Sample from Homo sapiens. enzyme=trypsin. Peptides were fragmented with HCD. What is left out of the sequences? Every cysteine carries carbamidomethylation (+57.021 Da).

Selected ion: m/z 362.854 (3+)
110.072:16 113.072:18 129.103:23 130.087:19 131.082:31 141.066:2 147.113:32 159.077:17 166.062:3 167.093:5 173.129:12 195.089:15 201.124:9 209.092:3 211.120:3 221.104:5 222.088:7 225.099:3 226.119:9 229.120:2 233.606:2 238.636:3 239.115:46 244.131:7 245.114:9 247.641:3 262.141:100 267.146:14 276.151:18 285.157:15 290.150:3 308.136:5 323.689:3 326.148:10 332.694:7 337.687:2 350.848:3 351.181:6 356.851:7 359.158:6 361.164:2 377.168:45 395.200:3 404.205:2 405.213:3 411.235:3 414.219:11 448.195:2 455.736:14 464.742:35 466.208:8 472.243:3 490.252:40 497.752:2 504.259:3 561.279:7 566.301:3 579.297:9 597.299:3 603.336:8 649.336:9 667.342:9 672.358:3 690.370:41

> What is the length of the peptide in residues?
A total of 10 residues.

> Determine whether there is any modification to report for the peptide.
None.

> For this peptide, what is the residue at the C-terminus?
K = lysine.

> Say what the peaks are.
147.113 (y1 +K), 262.141 (y2 +D), 377.168 (y3 +D), 490.252 (y4 +L), 603.336 (y5 +L), 690.370 (y6 +S), 414.219 (y7(2+) +H), 464.742 (y8(2+) +T), 159.077 (b2 +GT), 597.299 (b6), 129.103 (y1-H2O), 130.087 (y1-NH3), 244.131 (y2-H2O), 245.114 (y2-NH3), 359.158 (y3-H2O), 472.243 (y4-H2O), 672.358 (y6-H2O), 405.213 (y7-H2O(2+)), 455.736 (y8-H2O(2+)), 141.066 (b2-H2O), 466.208 (b5-H2O), 233.606 (b5-H2O(2+)), 579.297 (b6-H2O), 290.150 (b6-H2O(2+)), 404.205 (b8-H2O(2+)), 131.082 (a2), 356.851 (prec-H2O(3+)), 173.129 (int. SL-CO), 201.124 (int. SL), 211.120 (int. TH-CO), 221.104 (int. TH-H2O), 225.099 (int. HS), 229.120 (int. LD), 239.115 (int. TH), 308.136 (int. THS-H2O), 326.148 (int. THS), 110.072 (immonium H)

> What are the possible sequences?
GTTHSLLDDK
How sure: confident, 99%
Other possibilities: none

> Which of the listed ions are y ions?
y1, y2, y3, y4, y5, y6, y7 and y8.

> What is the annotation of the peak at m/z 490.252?
mz=490.252; ion=y4; description=the last 4 residues (LDDK), charge 1+